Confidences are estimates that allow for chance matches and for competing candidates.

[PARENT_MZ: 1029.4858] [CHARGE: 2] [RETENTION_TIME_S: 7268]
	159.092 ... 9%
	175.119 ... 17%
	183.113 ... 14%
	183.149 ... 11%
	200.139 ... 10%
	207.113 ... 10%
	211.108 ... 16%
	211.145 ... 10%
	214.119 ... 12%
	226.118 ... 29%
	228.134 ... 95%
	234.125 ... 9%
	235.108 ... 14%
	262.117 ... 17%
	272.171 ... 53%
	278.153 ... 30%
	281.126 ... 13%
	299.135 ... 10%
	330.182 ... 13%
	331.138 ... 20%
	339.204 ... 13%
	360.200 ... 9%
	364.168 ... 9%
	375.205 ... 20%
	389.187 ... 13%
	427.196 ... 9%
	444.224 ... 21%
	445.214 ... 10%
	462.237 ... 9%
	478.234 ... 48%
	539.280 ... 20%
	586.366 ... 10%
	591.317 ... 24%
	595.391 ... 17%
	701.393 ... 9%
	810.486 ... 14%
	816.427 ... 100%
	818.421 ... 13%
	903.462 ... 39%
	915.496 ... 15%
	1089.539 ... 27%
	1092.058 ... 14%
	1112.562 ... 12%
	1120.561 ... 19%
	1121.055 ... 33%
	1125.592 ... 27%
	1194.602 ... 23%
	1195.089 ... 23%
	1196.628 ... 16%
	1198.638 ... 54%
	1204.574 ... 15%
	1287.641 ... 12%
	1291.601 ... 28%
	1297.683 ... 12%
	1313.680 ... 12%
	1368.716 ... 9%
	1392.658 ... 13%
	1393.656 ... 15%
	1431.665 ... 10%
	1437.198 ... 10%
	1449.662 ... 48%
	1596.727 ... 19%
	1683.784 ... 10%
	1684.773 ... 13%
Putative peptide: LNFSFGTSDWSPQIAEMK
Conf.: high
PTMs: none
Formula: C93H136N22O29S
Monoisotopic mass: 2056.9564 Da
Error: +0.3 ppm
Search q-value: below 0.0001
Protein match: Branched-chain amino acid ABC transporter, periplasmic branched-chain amino acid binding protein (SPO1830, Q5LSD8)
Organism: Ruegeria pomeroyi
Precursor neutral mass: 2056.957 Da
Peak assignments: {"y7": 816.427, "b2": 228.134, "y4": 478.234, "y13": 1449.662, "y8": 903.462, "y2": 278.153, "internal PQ": 226.118, "y11": 1291.601, "y9": 1089.539, "y5": 591.317, "b4-H2O": 444.224, "b3": 375.205, "internal PQIAE": 539.280, "y14": 1596.727, "internal NF": 262.117, "b2-NH3": 211.108, "y10": 1204.574, "y12 M+1": 1393.656, "internal FS": 235.108, "y12": 1392.658, "y3-H2O": 389.187, "internal PQI": 339.204, "y15 M+1": 1684.773, "internal FS-CO": 207.113, "y15": 1683.784, "b4-NH3": 445.214, "a2": 200.139, "y13-H2O": 1431.665, "internal NF-CO": 234.125, "immonium W": 159.092, "b4": 462.237}

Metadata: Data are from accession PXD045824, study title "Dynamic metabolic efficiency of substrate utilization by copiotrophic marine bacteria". The study covers Alteromonas macleodii and Ruegeria pomeroyi DSS-3. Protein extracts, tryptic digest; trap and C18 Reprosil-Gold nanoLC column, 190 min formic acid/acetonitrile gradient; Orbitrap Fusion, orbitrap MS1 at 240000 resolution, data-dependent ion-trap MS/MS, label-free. Sample details: strain: DSS-3; material: cells; medium: acetate. For digestion, trypsin was used. For these measurements the instrument was Orbitrap Fusion.